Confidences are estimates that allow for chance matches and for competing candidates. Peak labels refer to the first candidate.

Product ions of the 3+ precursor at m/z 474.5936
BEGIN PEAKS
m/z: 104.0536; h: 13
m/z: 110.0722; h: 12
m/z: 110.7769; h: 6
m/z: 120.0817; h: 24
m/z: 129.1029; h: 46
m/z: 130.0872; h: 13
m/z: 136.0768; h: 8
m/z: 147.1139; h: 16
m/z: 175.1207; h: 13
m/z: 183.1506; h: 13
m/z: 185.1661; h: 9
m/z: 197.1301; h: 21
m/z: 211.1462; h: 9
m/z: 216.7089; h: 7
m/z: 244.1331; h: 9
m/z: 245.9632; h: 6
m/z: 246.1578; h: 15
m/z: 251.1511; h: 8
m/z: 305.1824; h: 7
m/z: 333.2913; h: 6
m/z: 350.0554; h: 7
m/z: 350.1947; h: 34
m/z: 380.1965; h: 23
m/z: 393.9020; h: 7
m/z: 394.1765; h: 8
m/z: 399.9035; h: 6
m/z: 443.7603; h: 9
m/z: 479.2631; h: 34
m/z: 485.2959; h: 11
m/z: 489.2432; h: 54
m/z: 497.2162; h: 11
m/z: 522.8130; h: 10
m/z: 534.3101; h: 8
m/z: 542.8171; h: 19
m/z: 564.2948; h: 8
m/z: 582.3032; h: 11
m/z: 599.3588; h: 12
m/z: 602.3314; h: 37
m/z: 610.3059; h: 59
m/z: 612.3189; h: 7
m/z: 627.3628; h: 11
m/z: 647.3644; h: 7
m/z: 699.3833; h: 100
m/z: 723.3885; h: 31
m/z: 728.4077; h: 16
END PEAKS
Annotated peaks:
175.1207  y1
246.1578  y2
489.2432  y4
602.3314  y5
699.3833  y6
350.1947  y6 2+
251.1511  b2
380.1965  b3
479.2631  b4
610.3059  b5
723.3885  b6
183.1506  int. IP-CO
211.1462  int. IP
104.0536  imm. M
110.0722  imm. H
Peptide: IHEVMIPLNEAR
Est. probability: 99%
Mods: none | Theoretical neutral mass: 1420.7497 Da | Precursor error: +6.5 ppm | Matched intensity: 57% | Cleavages seen: 9 of 11 | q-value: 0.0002 | Measured neutral mass: 1420.759 Da

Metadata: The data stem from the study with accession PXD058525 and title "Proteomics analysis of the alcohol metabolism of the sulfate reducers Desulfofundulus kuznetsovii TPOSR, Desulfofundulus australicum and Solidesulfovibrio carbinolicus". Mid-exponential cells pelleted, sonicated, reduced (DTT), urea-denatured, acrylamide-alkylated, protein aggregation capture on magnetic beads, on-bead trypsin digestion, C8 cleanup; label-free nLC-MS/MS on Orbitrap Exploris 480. Sample details: material: cells; genotype: wild type; treatment: electron donor: ethanol; dose: 20 mM; medium: sulfate basal medium with cobalt and vitamin B12; time: mid-exponential phase. Digest: trypsin. Acquisition details: instrument Orbitrap Exploris 480, fragmentation HCD.